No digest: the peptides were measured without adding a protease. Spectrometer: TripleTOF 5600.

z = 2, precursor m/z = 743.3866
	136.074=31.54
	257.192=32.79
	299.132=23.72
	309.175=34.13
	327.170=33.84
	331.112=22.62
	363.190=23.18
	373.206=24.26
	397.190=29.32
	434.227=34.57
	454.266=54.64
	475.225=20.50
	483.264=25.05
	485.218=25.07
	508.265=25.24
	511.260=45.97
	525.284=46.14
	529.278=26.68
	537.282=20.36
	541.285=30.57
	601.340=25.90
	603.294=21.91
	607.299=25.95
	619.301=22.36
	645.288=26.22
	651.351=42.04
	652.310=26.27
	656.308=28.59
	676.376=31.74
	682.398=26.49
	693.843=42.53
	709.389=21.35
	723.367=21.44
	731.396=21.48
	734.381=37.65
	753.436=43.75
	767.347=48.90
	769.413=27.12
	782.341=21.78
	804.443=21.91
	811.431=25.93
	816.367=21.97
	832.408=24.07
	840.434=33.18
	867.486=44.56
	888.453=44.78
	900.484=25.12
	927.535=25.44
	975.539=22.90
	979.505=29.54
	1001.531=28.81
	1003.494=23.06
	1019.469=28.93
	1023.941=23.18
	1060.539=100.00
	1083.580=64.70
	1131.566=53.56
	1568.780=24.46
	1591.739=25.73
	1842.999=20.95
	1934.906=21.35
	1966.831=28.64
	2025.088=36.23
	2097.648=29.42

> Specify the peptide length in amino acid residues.
The peptide has 16 residues.

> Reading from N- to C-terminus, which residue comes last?
Leucine or isoleucine, i.e. L/I.

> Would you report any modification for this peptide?
No reportable modification.

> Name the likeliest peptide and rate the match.
VPSAAGYALMAGAHGL [99%]

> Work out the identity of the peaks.
1060.539 y11+, 1131.566 y12+, 525.284 y6+, 693.843 y15++, 734.381 precursor-H2O++, 327.170 internal PSAA, 840.434 y9+, 136.074 Y immonium, 656.308 y7+, 769.413 y8+, 483.264 b6+, 1003.494 y10+